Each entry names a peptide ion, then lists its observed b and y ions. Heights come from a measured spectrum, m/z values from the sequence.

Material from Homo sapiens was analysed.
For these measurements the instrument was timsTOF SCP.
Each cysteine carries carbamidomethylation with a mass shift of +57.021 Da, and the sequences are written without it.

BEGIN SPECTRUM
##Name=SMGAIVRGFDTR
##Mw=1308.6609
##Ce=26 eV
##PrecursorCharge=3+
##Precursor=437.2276
276.101 ; intensité 461 b3
276.167 ; intensité 411 y2
376.196 ; intensité 489 y6(2+)
460.245 ; intensité 144 b9(2+)
482.272 ; intensité 1000 y8(2+)
517.791 ; intensité 395 y9(2+)
538.262 ; intensité 250 y4
546.301 ; intensité 656 y10(2+)
595.283 ; intensité 311 y5
715.392 ; intensité 106 b7
963.537 ; intensité 328 y8
END SPECTRUM

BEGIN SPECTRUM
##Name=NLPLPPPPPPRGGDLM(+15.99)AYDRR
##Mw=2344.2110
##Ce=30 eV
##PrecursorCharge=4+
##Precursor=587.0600
228.134 ; intensité 442 b2
325.187 ; intensité 1000 b3
331.220 ; intensité 496 y2
340.677 ; intensité 938 y5(2+)
438.271 ; intensité 209 b4
632.377 ; intensité 457 b6
760.375 ; intensité 612 y13(2+)
808.902 ; intensité 372 y14(2+)
857.428 ; intensité 380 y15(2+)
905.954 ; intensité 171 y16(2+)
940.467 ; intensité 70 y7
954.481 ; intensité 248 y17(2+)
END SPECTRUM

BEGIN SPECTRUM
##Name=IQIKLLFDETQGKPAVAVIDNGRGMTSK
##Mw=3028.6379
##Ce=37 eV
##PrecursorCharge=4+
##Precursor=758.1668
242.150 ; intensité 273 b2
340.181 ; intensité 573 y6(2+)
355.234 ; intensité 563 b3
425.714 ; intensité 682 y8(2+)
483.329 ; intensité 427 b4
486.300 ; intensité 1000 b8(2+)
539.769 ; intensité 818 y10(2+)
589.303 ; intensité 82 y11(2+)
596.413 ; intensité 536 b5
674.356 ; intensité 764 y13(2+)
709.497 ; intensité 418 b6
709.875 ; intensité 336 y14(2+)
736.377 ; intensité 545 y7
758.401 ; intensité 718 y15(2+)
850.420 ; intensité 200 y8
850.959 ; intensité 773 y17(2+)
856.565 ; intensité 327 b7
914.989 ; intensité 455 y18(2+)
927.030 ; intensité 418 b17(2+)
965.447 ; intensité 336 y9
1078.531 ; intensité 400 y10
1161.081 ; intensité 245 y22(2+)
1201.683 ; intensité 691 b10
END SPECTRUM

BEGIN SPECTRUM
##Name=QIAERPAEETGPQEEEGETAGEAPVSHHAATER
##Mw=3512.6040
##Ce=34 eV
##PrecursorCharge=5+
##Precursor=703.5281
342.675 ; intensité 695 y6(2+)
411.204 ; intensité 688 y7(2+)
454.720 ; intensité 453 y8(2+)
476.246 ; intensité 391 y4
504.254 ; intensité 617 y9(2+)
547.283 ; intensité 445 y5
552.781 ; intensité 625 y10(2+)
563.280 ; intensité 523 b10(2+)
588.299 ; intensité 539 y11(2+)
591.791 ; intensité 156 b11(2+)
598.331 ; intensité 469 b5
681.331 ; intensité 1000 y13(2+)
684.342 ; intensité 391 y6
695.383 ; intensité 469 b6
716.850 ; intensité 711 y14(2+)
767.374 ; intensité 422 y15(2+)
768.868 ; intensité 438 b14(2+)
821.401 ; intensité 250 y7
895.463 ; intensité 70 b8
908.433 ; intensité 86 y8
1007.502 ; intensité 414 y9
1024.506 ; intensité 344 b9
1104.554 ; intensité 320 y10
1125.553 ; intensité 312 b10
1166.525 ; intensité 336 y22(2+)
1175.592 ; intensité 336 y11
1304.634 ; intensité 312 y12
END SPECTRUM

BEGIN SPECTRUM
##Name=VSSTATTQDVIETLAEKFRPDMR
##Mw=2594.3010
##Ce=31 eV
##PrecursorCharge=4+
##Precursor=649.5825
306.159 ; intensité 1000 y2
375.187 ; intensité 472 b4
475.255 ; intensité 688 y7(2+)
518.239 ; intensité 566 y4
539.777 ; intensité 688 y8(2+)
575.295 ; intensité 321 y9(2+)
631.837 ; intensité 519 y10(2+)
674.340 ; intensité 519 y5
682.361 ; intensité 736 y11(2+)
746.882 ; intensité 736 y12(2+)
803.424 ; intensité 576 y13(2+)
821.409 ; intensité 708 y6
852.959 ; intensité 415 y14(2+)
891.405 ; intensité 189 b9
910.472 ; intensité 490 y15(2+)
949.504 ; intensité 85 y7
974.501 ; intensité 613 y16(2+)
1075.549 ; intensité 576 y18(2+)
END SPECTRUM